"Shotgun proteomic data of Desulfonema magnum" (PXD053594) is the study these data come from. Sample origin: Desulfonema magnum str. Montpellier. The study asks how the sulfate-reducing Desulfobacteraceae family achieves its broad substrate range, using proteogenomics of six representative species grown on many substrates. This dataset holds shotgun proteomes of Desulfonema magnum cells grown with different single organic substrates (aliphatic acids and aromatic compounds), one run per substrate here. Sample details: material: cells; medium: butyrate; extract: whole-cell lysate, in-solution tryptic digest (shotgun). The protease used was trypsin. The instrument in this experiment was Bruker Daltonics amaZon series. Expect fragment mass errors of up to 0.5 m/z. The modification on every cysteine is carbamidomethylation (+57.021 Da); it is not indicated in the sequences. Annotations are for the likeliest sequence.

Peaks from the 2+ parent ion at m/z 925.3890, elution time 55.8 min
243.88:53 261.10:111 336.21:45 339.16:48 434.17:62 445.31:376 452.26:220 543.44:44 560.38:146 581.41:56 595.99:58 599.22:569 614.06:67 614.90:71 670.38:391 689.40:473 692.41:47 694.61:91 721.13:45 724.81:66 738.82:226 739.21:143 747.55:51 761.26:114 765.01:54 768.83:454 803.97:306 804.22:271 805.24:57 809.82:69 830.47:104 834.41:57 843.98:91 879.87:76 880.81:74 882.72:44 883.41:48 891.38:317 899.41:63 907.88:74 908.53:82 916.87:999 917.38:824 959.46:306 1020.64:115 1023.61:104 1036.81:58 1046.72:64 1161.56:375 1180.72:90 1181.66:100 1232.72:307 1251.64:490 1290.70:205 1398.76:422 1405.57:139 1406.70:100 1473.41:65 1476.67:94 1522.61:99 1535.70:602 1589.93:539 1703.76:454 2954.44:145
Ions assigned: {"916.87": "precursor-H2O++", "917.38": "precursor-NH3++", "1535.70": "y13+", "599.22": "b6+", "1251.64": "y11+", "689.40": "y6+", "1703.76": "b16+", "1398.76": "y12+", "670.38": "b7+", "445.31": "y4+", "1161.56": "b11+", "891.38": "y8+", "803.97": "y14++", "959.46": "b9+", "738.82": "b14++", "452.26": "b5+", "1290.70": "b12+", "560.38": "y5+", "1405.57": "b13+", "1020.64": "y9+", "261.10": "y2+", "830.47": "b8+", "1406.70": "b13+ isotope", "1476.67": "b14+", "694.61": "b13-H2O++", "1180.72": "y10+", "434.17": "b5-H2O+", "581.41": "b6-H2O+", "543.44": "y5-NH3+"}
Peptide candidates:
#1 SGVAHFACESDEDAINK: very high, 99%
Modifications: only the fixed ones
Calculated monoisotopic mass: 1848.7948 Da
Error: -17.0 ppm
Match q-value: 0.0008
Protein: Propionyl-CoA carboxylase beta chain (pccB, A0A975BR10)
Position in protein: 225-241
Measured neutral mass: 1848.763 Da
Residues the ladder does not order: S1-V3, S10-D11